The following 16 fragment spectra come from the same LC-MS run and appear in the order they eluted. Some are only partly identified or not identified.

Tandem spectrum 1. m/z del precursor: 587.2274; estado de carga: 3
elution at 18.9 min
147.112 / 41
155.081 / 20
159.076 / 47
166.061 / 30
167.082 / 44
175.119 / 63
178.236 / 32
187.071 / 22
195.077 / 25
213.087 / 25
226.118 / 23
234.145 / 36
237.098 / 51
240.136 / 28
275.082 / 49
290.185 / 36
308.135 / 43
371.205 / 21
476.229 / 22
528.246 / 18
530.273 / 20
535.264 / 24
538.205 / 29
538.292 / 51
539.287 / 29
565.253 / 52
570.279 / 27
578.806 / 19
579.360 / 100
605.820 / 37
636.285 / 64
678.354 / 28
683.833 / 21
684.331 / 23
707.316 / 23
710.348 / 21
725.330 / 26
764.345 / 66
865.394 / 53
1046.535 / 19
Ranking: {"NC[Carbamidomethyl]PS[Phospho]PMQTGAATDDSK": "very strong, 99%"}
Peak identities: 764.345 (y8) | 636.285 (y6) | 865.394 (y9) | 565.253 (y5) | 275.082 (b2) | 147.112 (y1) | 234.145 (y2) | 538.205 (b5-98) | 707.316 (y7)

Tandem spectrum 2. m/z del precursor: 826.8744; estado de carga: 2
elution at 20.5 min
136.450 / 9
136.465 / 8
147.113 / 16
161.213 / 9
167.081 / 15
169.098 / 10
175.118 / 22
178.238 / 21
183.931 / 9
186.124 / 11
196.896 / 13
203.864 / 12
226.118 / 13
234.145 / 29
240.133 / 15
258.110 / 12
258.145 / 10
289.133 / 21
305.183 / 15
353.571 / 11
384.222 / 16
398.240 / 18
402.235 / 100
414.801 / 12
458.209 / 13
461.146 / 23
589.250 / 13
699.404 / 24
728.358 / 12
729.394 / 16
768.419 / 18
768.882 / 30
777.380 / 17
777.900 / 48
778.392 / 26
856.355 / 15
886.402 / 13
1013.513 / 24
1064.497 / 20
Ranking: {"AGGDC[Carbamidomethyl]KPTS[Phospho]PSLPASK": "strong, 95%", "AGGDC[Carbamidomethyl]KPT[Phospho]SPSLPASK": "very weak, 5%"}
The fragments leave the site open.
Peak identities, assuming the first: 402.235 (y4) | 234.145 (y2) | 699.404 (y7) | 461.146 (b5) | 1064.497 (y10) | 768.419 (y8-98) | 147.113 (y1) | 384.222 (y4-18) | 305.183 (y3) | 856.355 (b9-98)

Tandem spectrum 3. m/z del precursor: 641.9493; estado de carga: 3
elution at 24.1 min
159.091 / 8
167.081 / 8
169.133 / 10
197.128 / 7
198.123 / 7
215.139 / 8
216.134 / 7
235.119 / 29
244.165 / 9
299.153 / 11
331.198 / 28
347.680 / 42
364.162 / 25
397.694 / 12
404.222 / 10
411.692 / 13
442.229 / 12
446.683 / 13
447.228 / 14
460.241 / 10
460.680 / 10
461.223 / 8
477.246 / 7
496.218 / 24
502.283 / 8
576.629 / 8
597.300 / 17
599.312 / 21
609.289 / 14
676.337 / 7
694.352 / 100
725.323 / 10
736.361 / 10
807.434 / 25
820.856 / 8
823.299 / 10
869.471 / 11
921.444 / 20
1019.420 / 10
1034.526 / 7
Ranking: {"ANS[Phospho]KSEGS[Phospho]PVLPHEPSK": "weak, 45%", "ANSKS[Phospho]EGS[Phospho]PVLPHEPSK": "very weak, 35%", "ANS[Phospho]KS[Phospho]EGSPVLPHEPSK": "very weak, 10%"}
The fragments leave the site open.
Peak identities, assuming the first: 694.352 (y6) | 347.680 (y6^2) | 235.119 (int. PH) | 331.198 (y3) | 364.162 (int. PHE) | 807.434 (y7) | 597.300 (y5) | 609.289 (parent-98^3) | 442.229 (y4-18) | 299.153 (y5^2) | 460.241 (y4) | 460.680 (b9-98^2) | 169.133 (int. PV-28) | 404.222 (y7^2) | 1019.420 (b10-98) | 823.299 (b8-98) | 502.283 (y9^2) | 197.128 (int. PV) | 216.134 (y2-18) | 477.246 (int. LPHE) | 676.337 (y6-18)

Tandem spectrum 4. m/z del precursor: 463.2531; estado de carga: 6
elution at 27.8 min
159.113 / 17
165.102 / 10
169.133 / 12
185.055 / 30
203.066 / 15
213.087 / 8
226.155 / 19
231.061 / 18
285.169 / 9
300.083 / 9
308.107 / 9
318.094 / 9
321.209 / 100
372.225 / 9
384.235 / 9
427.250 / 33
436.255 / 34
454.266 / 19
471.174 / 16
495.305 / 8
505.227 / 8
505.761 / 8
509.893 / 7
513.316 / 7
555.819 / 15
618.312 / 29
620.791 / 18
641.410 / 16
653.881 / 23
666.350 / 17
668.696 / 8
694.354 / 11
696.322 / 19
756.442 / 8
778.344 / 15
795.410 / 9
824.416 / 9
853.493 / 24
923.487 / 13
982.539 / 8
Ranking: {"DDSVKPKPEEDVKPVKEPDIRPQK picked at isotope +1": "strong, 90%"}
Peak identities: 321.209 (y5^2) | 436.255 (y11^3) | 427.250 (y7^2) | 853.493 (y7) | 653.881 (y11^2) | 696.322 (int. PKPEED) | 226.155 (int. KP) | 454.266 (int. PVKE) | 620.791 (b11^2) | 231.061 (b2) | 666.350 (int. PVKEPD) | 471.174 (int. PEED) | 641.410 (y5) | 203.066 (a2) | 555.819 (y9^2) | 300.083 (b3-18) | 285.169 (y7^3) | 372.225 (y3) | 318.094 (b3) | 213.087 (int. PD) | 668.696 (y17^3) | 495.305 (int. IRPQ) | 756.442 (y6) | 982.539 (y8)

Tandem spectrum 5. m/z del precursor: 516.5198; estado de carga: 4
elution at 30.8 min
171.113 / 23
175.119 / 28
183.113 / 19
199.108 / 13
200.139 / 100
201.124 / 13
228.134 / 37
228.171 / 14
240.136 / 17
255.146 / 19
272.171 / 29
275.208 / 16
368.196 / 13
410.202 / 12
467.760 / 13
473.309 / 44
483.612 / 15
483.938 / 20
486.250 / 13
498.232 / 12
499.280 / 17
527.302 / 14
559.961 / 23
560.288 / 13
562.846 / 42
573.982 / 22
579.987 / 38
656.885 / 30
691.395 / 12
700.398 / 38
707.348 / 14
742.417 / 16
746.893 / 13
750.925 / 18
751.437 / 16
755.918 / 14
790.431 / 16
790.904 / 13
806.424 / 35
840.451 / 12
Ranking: {"NLGT[Phospho]PTSSTPRPSITPTKK": "moderate, 70%", "NLGTPTS[Phospho]STPRPSITPTKK": "very weak, 15%", "none of these": "very weak, 15%"}
The fragments leave the site open.
Peak identities, assuming the first: 200.139 (a2) | 473.309 (y4) | 562.846 (y10^2) | 700.398 (y13^2) | 228.134 (b2) | 656.885 (y12^2) | 171.113 (int. LG) | 183.113 (int. SI-18) | 750.925 (y14^2) | 742.417 (y14-17^2) | 275.208 (y2) | 199.108 (int. PT) | 746.893 (b15-98^2) | 368.196 (b4-98) | 201.124 (int. SI) | 691.395 (y13-18^2)

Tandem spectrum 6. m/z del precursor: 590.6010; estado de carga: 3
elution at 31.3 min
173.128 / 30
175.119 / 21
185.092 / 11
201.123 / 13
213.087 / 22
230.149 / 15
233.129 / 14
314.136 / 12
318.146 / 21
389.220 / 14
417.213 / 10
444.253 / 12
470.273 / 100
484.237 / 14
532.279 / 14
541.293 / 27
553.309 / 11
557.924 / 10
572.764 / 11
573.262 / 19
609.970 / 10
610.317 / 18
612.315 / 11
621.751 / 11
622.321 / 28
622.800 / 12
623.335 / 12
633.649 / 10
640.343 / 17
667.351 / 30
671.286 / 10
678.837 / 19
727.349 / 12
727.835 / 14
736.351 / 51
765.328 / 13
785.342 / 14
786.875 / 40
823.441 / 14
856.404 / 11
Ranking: {"VTDLVHRESDEFS[Phospho]R": "weak, 50%", "VTDLVHRES[Phospho]DEFSR": "weak, 50%"}
The fragments leave the site open.
Peak identities, assuming the first: 736.351 (y12-98^2) | 786.875 (y13-98^2) | 173.128 (a2) | 318.146 (y5-98^2) | 175.119 (y1) | 678.837 (y11-98^2) | 727.835 (y11^2) | 785.342 (y12^2) | 201.123 (b2) | 572.764 (y9-98^2) | 621.751 (y9^2) | 671.286 (y10^2)

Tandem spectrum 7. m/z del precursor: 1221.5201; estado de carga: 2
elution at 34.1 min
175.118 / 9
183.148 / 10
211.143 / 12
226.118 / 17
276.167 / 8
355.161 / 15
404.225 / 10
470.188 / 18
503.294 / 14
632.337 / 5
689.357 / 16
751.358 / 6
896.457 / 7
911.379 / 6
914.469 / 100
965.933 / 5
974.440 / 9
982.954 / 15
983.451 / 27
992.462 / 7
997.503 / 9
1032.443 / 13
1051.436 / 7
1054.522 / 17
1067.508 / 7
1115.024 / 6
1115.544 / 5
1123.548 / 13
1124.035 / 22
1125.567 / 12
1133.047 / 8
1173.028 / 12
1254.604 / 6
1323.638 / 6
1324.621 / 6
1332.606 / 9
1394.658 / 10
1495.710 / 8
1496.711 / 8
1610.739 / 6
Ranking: {"LPAPQEDTAS[Phospho]EAGT[Phospho]PQGEVQTR": "weak, 60%", "LPAPQEDT[Phospho]ASEAGT[Phospho]PQGEVQTR": "weak, 40%"}
The fragments leave the site open.
Peak identities, assuming the first: 914.469 (y8) | 470.188 (int. PQED) | 1054.522 (y10-98) | 226.118 (int. PQ) | 689.357 (y6) | 355.161 (int. PQE) | 503.294 (y4) | 211.143 (b2) | 1125.567 (y11-98) | 183.148 (a2) | 404.225 (y3) | 997.503 (y9-98) | 175.118 (y1) | 276.167 (y2) | 992.462 (b10-98) | 896.457 (y8-18) | 751.358 (b7) | 1254.604 (y12-98) | 632.337 (y5)

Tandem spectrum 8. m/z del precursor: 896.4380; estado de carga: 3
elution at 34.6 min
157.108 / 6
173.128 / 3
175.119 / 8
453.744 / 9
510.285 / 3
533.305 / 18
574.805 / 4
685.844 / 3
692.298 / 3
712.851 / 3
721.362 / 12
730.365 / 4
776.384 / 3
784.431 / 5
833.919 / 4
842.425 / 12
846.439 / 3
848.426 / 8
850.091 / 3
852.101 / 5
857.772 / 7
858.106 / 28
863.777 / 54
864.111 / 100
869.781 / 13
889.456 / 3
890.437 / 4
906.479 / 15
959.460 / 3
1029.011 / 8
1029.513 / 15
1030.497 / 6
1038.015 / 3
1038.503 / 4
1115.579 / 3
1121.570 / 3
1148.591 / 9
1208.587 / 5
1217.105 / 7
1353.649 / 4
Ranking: {"RPVVTTHDLEAPSRANS[Phospho]QDSLASR": "strong, 85%", "RPVVTTHDLEAPS[Phospho]RANSQDSLASR": "very weak, 5%"}
The fragments leave the site open.
Peak identities, assuming the first: 864.111 (parent-98^3 13C) | 863.777 (parent-98^3) | 533.305 (y5) | 1029.513 (b19-98^2 13C) | 906.479 (b8) | 721.362 (y14-98^2) | 842.425 (y16-98^2) | 1148.591 (b10) | 453.744 (b8^2) | 175.119 (y1) | 1029.011 (b19-98^2) | 1217.105 (y23-98^2) | 157.108 (y1-18) | 1030.497 (y10-98) | 890.437 (parent-18^3) | 574.805 (b10^2) | 776.384 (y7) | 959.460 (y9-98) | 889.456 (b8-17) | 685.844 (y13-98^2) | 510.285 (b9^2)

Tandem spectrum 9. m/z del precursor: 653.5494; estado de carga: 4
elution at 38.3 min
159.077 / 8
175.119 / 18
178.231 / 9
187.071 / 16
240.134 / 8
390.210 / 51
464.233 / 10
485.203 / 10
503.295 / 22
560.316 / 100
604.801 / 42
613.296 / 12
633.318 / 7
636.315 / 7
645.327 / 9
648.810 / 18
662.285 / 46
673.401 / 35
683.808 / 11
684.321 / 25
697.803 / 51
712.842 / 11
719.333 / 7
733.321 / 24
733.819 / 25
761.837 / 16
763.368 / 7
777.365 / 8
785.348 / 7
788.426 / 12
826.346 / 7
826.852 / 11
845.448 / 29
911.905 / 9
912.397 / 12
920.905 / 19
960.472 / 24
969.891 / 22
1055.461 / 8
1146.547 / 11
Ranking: {"HRST[Phospho]PHLDGAGGGAAGEDGDLGLGSAR": "moderate, 65%", "HRS[Phospho]TPHLDGAGGGAAGEDGDLGLGSAR": "very weak, 35%"}
The fragments leave the site open.
Peak identities, assuming the first: 560.316 (y6) | 390.210 (y4) | 697.803 (b14^2) | 662.285 (b13^2) | 673.401 (y7) | 845.448 (y9) | 733.819 (b15^2 13C) | 733.321 (b15^2) | 960.472 (y10) | 969.891 (b20^2) | 503.295 (y5) | 920.905 (b20-98^2) | 648.810 (b14-98^2) | 175.119 (y1) | 187.071 (int. GE) | 761.837 (b16^2) | 613.296 (b13-98^2) | 788.426 (y8) | 1146.547 (y12) | 826.852 (b17^2 13C) | 712.842 (b16-98^2) | 464.233 (b4-98) | 159.077 (int. SA) | 777.365 (b17-98^2) | 826.346 (b17^2)

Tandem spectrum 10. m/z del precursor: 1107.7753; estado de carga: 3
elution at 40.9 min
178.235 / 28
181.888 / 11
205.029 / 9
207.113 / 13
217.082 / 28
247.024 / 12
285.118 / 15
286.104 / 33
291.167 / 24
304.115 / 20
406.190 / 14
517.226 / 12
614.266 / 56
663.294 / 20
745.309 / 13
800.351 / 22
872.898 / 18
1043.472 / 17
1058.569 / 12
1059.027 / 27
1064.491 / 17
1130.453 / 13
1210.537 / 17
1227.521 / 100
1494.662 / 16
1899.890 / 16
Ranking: {"TDSFSNTASS[Phospho]PDATS[Phospho]PTGPLPSDQHQEDSGK": "very weak, 30%", "TDSFSNTAS[Phospho]SPDATS[Phospho]PTGPLPSDQHQEDSGK": "very weak, 10%", "TDSFSNTAS[Phospho]S[Phospho]PDATSPTGPLPSDQHQEDSGK": "very weak, 5%", "TDSFS[Phospho]NTASSPDATS[Phospho]PTGPLPSDQHQEDSGK": "very weak, 5%", "none of these": "weak, 50%"}
The fragments leave the site open.
Peak identities, assuming the first: 1227.521 (y11) | 614.266 (y11^2) | 286.104 (b3-18) | 217.082 (b2) | 291.167 (y3) | 800.351 (y7) | 663.294 (y6) | 304.115 (b3) | 1494.662 (y14) | 406.190 (y4) | 1130.453 (y10) | 517.226 (y5-18)

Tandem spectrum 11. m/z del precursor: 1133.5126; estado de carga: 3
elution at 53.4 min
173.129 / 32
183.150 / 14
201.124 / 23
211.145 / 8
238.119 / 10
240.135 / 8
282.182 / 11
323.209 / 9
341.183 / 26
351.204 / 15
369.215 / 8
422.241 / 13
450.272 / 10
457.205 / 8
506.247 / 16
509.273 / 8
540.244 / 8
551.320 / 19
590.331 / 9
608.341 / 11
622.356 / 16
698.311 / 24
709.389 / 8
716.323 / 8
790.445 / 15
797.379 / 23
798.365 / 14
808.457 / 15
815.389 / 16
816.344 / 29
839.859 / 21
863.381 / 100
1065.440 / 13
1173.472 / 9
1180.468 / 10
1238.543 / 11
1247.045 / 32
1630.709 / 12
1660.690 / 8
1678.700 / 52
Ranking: {"TVGT[Phospho]PIASVPGSTNTGTVPGSEKDSDPMETEEK": "moderate, 70%", "TVGTPIAS[Phospho]VPGSTNTGTVPGSEKDSDPMETEEK": "very weak, 10%", "T[Phospho]VGTPIASVPGSTNTGTVPGSEKDSDPMETEEK": "very weak, 10%"}
The fragments leave the site open.
Peak identities, assuming the first: 863.381 (y7) | 1678.700 (y15) | 1247.045 (y24^2) | 173.129 (a2) | 341.183 (b4-98) | 201.124 (b2) | 839.859 (y15^2) | 551.320 (b6-98) | 622.356 (b7-98) | 506.247 (y4) | 808.457 (b9-98) | 183.150 (int. PI-28) | 1065.440 (y9) | 282.182 (int. PIA) | 1238.543 (y24-17^2) | 1180.468 (y10) | 211.145 (int. PI) | 1660.690 (y15-18) | 240.135 (b3-18) | 457.205 (int. PGSTN) | 709.389 (b8-98) | 369.215 (int. PIAS)

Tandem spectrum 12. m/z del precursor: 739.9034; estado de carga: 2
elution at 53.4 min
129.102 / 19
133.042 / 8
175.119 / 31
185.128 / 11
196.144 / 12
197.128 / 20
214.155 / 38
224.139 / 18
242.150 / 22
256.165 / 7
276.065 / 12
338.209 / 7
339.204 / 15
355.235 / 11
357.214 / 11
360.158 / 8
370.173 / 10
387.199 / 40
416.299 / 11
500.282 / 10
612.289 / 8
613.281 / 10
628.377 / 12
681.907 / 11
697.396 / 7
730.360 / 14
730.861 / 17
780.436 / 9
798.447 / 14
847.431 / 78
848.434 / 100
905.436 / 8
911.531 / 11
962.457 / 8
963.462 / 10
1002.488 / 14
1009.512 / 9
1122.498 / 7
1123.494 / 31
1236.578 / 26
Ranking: {"IAATILTS[Phospho]PDLRK": "strong, 95%"}
Peak identities: 129.102 (y1-18) | 339.204 (b4-18) | 798.447 (y7-98) | 628.377 (y5) | 911.531 (y8-98) | 357.214 (b4) | 416.299 (y3) | 185.128 (b2) | 1009.512 (y8) | 697.396 (y6-98) | 256.165 (b3)
Further peaks fit a co-eluting peptide: QLIC[Carbamidomethyl]DPSYIPDR (2+, m/z 738.86): 175.119 (y1) | 242.150 (b2) | 355.235 (b3) | 387.199 (y3) | 500.282 (y4) | 847.431 (y7) | 962.457 (y8)

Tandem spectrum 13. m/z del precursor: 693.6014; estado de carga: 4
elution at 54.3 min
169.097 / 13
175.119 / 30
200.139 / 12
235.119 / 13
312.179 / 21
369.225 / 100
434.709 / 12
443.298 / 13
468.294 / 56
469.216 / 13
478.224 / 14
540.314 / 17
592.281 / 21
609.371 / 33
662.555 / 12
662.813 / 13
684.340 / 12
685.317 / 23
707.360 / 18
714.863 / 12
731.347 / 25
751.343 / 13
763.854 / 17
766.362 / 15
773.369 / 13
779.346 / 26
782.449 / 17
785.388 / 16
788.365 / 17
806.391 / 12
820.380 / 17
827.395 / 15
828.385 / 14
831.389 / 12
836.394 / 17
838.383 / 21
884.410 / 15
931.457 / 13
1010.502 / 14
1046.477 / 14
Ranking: {"AVSS[Phospho]PPTSPRPGSAATISSSASNIVPPR": "very weak, 20%", "AVSSPPTS[Phospho]PRPGSAATISSSASNIVPPR": "very weak, 10%", "AVS[Phospho]SPPTSPRPGSAATISSSASNIVPPR": "very weak, 5%", "none of these": "moderate, 65%"}
The fragments leave the site open.
Peak identities, assuming the first: 369.225 (y3) | 468.294 (y4) | 175.119 (y1) | 763.854 (b16-18^2) | 782.449 (y7) | 820.380 (b17-18^2) | 806.391 (b9-98)

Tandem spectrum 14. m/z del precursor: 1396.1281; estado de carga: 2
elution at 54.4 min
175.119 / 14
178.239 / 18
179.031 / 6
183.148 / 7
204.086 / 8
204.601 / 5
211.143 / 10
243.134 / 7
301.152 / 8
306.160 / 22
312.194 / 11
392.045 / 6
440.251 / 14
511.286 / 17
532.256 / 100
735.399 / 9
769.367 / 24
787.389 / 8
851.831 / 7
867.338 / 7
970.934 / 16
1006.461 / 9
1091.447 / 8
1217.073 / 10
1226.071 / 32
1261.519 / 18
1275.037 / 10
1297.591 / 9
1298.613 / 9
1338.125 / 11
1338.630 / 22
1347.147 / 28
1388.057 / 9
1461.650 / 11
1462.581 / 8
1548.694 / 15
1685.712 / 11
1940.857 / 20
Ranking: {"ELPLTQAPSAHSSITSGSC[Carbamidomethyl]PGT[Phospho]PEMR": "moderate, 80%", "none of these": "very weak, 20%"}
Peak identities: 532.256 (y4) | 1226.071 (y24-98^2) | 1347.147 (parent-98^2) | 769.367 (y7-98) | 306.160 (y2) | 1940.857 (y19-98) | 1261.519 (y12-98) | 511.286 (int. PLTQA) | 970.934 (y19-98^2) | 1548.694 (y15-98) | 440.251 (int. PLTQ) | 175.119 (y1) | 1461.650 (y14-98) | 312.194 (a3) | 211.143 (int. LP) | 735.399 (b7-18) | 1006.461 (y20-98^2) | 301.152 (int. TQA) | 867.338 (y7) | 243.134 (b2) | 183.148 (int. LP-28)

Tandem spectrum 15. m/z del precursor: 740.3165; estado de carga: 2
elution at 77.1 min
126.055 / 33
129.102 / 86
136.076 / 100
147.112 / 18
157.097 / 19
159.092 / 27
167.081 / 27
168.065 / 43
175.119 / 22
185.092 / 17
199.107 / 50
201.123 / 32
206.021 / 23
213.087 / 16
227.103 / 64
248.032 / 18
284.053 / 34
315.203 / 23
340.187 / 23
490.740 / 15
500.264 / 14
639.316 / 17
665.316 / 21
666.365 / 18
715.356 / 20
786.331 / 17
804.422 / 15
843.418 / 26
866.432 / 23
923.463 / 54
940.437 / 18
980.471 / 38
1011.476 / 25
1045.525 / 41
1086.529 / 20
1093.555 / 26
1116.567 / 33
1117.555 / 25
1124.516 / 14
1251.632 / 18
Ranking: {"EPS[Phospho]YGGGLFDMVK": "very strong, 98%"}
Peak identities: 136.076 (Imm-Y) | 129.102 (y1-18) | 227.103 (b2) | 923.463 (y9) | 199.107 (a2) | 1086.529 (y10) | 147.112 (y1) | 639.316 (y5)

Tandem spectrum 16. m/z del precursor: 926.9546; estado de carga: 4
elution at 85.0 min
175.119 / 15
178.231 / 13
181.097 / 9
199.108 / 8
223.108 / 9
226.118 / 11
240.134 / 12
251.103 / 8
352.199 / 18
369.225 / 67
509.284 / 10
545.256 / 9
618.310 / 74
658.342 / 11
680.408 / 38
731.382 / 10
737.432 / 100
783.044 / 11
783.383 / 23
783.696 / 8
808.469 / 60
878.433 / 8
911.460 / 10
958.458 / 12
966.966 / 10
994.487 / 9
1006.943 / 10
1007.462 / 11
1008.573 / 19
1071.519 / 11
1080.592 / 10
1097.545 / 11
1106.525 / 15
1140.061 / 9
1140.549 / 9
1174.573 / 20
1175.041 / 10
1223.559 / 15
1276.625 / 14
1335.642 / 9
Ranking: {"SAEKELSSAVS[Phospho]PPNLHSDTPTFSYASLAGPTIPPR": "weak, 50%", "SAEKELSS[Phospho]AVSPPNLHSDTPTFSYASLAGPTIPPR": "very weak, 20%", "SAEKELS[Phospho]SAVSPPNLHSDTPTFSYASLAGPTIPPR": "very weak, 15%", "none of these": "very weak, 15%"}
The fragments leave the site open.
Peak identities, assuming the first: 737.432 (y7) | 369.225 (y3) | 808.469 (y8) | 680.408 (y6) | 1008.573 (y10) | 352.199 (y3-17) | 1223.559 (b23-17^2) | 175.119 (y1) | 958.458 (y27^3) | 1007.462 (b19-17^2) | 226.118 (int. AGP) | 1071.519 (b11-98) | 658.342 (b6) | 966.966 (b19-98^2) | 1006.943 (b19-18^2) | 545.256 (b5) | 223.108 (int. SY-28) | 181.097 (int. TP-18) | 251.103 (int. SY) | 199.108 (int. TP)

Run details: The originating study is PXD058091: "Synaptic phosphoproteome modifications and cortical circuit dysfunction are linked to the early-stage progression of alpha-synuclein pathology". Sample organism: Mus musculus. Experimental condition: strain: C57; material: sensorimotor cortex homogenate; treatment: alpha-synuclein preformed fibrils; time: 3 months post-injection; extract: phosphopeptide enrichment (PolyMAC). Protease for the digest: trypsin. Fragment spectra were generated by HCD and measured on Orbitrap Fusion Lumos.